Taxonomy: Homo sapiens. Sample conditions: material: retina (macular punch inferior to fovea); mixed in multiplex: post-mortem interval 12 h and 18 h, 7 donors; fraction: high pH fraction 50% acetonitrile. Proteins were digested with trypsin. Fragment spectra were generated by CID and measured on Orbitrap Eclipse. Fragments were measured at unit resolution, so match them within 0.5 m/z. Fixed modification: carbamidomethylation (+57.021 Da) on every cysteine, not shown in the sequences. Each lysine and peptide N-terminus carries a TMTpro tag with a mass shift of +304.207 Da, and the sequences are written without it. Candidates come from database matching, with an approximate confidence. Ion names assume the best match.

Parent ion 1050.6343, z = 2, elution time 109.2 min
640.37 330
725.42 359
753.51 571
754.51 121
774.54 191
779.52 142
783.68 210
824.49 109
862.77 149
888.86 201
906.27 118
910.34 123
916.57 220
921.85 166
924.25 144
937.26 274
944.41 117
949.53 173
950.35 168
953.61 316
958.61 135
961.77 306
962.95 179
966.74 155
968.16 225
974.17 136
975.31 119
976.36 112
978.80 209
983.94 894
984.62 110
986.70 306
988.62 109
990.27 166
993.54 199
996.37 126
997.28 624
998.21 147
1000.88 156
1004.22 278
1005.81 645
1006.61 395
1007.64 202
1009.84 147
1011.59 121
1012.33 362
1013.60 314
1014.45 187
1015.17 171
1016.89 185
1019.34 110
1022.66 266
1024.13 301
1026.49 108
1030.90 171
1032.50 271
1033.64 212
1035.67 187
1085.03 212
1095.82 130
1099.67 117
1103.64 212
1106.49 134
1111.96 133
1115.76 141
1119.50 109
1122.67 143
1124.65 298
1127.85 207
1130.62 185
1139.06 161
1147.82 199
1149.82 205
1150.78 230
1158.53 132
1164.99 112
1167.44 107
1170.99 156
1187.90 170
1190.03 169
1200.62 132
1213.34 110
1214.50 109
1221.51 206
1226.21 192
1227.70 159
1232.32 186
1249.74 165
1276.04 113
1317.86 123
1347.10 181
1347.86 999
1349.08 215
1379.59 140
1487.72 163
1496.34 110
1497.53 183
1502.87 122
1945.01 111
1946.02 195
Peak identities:
ion	m/z
y4	783.68
y6 +AV	953.61
y10	1347.86
b3 +MFG	640.37
b4 +I	753.51
b6 +PV	949.53
b8 +VV	1147.82
b10 +AV	1317.86
b12 +NA	1502.87
y7-NH3	1035.67
a4	725.42
b4 isotope	754.51
Putative peptide: MFGIPVVVAVNAFK
Estimated confidence: high, 90%
Could also be: none close
Chemical formula: C88[13C]14H164N18[15N]4O22S
Explained intensity: 18%
Backbone bonds with an ion: 6 of 13
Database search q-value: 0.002
Protein: C-1-tetrahydrofolate synthase, cytoplasmic (MTHFD1, P11586)
Position in protein: 747-760
Organism: Homo sapiens